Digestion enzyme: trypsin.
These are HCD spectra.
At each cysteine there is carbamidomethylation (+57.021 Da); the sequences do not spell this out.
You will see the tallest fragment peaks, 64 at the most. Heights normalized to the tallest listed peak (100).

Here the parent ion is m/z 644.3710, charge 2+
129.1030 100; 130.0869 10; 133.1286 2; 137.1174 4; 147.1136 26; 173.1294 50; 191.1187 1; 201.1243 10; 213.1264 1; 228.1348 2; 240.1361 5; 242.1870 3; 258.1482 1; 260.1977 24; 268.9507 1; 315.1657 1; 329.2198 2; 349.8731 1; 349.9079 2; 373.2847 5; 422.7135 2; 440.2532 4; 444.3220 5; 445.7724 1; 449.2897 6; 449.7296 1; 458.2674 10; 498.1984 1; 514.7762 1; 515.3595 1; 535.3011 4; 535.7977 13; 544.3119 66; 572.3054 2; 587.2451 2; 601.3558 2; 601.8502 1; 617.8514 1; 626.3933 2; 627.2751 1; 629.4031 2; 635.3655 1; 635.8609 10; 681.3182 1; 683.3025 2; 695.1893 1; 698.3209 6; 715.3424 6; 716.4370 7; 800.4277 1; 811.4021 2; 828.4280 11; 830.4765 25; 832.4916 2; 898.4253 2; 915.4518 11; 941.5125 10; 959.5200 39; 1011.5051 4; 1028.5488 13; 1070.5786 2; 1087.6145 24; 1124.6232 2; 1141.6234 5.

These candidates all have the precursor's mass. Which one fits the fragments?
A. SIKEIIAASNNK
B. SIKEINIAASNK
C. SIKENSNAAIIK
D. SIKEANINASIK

C fits best. Matched b and y ions: 9 for A, 9 for B, 20 for C and 13 for D.

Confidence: confident
Explained peaks: y1-H2O+ = 129.1030, y1-NH3+ = 130.0869, y1+ = 147.1136, a2+ = 173.1294, b2+ = 201.1243, int KE-H2O = 240.1361, y2-H2O+ = 242.1870, int KE = 258.1482, y2+ = 260.1977, b3+ = 329.2198, y3+ = 373.2847, b8++ = 422.7135, b4-H2O+ = 440.2532, y4+ = 444.3220, b4+ = 458.2674, b10++ = 514.7762, y5+ = 515.3595, y10-H2O++ = 535.3011, y10-NH3++ = 535.7977, y10++ = 544.3119, b5+ = 572.3054, y6+ = 629.4031, prec-H2O++ = 635.3655, prec-NH3++ = 635.8609, y7+ = 716.4370, y8+ = 830.4765, b9-NH3+ = 898.4253, b9+ = 915.4518, y9-H2O+ = 941.5125, y9+ = 959.5200, b10-NH3+ = 1011.5051, b10+ = 1028.5488, y10-NH3+ = 1070.5786, y10+ = 1087.6145, b11+ = 1141.6234